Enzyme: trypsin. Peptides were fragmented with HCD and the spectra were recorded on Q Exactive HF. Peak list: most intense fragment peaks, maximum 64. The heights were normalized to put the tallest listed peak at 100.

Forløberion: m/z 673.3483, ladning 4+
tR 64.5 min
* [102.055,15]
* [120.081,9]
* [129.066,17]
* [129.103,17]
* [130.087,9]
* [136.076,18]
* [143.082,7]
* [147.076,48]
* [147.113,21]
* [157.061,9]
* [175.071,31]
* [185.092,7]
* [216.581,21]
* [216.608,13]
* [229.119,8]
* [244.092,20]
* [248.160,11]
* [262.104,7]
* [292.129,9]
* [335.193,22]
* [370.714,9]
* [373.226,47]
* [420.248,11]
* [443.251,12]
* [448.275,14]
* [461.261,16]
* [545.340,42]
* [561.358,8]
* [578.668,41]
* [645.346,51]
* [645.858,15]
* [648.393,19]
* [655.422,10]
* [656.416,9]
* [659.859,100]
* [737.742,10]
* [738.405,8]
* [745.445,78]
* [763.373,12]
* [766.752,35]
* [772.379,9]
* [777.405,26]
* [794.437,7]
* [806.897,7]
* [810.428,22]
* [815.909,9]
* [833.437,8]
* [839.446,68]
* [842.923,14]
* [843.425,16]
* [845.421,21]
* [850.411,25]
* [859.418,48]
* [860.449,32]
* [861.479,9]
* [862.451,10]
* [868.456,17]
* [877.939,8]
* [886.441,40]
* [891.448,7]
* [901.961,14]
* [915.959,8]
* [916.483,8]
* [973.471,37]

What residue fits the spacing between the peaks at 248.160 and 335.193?
The residue matching the gap of 87.033 is serine (S), residue mass 87.032.

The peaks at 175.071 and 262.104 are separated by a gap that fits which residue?
Between the peaks lies a gap of 87.033, matching serine (S), for which the residue mass is 87.032.

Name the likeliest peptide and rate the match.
{"SSSMSVTGRGGPRPVSSSIDPSLLSTK": 0.99}

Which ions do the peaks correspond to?
745.445 -> y7 | 839.446 -> y25+++ | 147.076 -> a2 | 859.418 -> b18++ | 373.226 -> y7++ | 973.471 -> b20++ | 766.752 -> y23+++ | 175.071 -> b2 | 850.411 -> b18-H2O++ | 810.428 -> y24+++ | 335.193 -> y3 | 147.113 -> y1 | 244.092 -> b3-H2O | 648.393 -> y6 | 868.456 -> y26+++ | 129.103 -> y1-H2O | 448.275 -> y4 | 763.373 -> b16-H2O++ | 248.160 -> y2 | 737.742 -> y22+++ | 130.087 -> y1-NH3 | 157.061 -> b2-H2O | 772.379 -> b16++ | 815.909 -> b17++ | 915.959 -> b19++ | 561.358 -> y5 | 229.119 -> int ID | 185.092 -> int PS | 806.897 -> b17-H2O++ | 262.104 -> b3

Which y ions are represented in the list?
y1, y2, y3, y4, y5, y6, y7, y22, y23, y24, y25 and y26.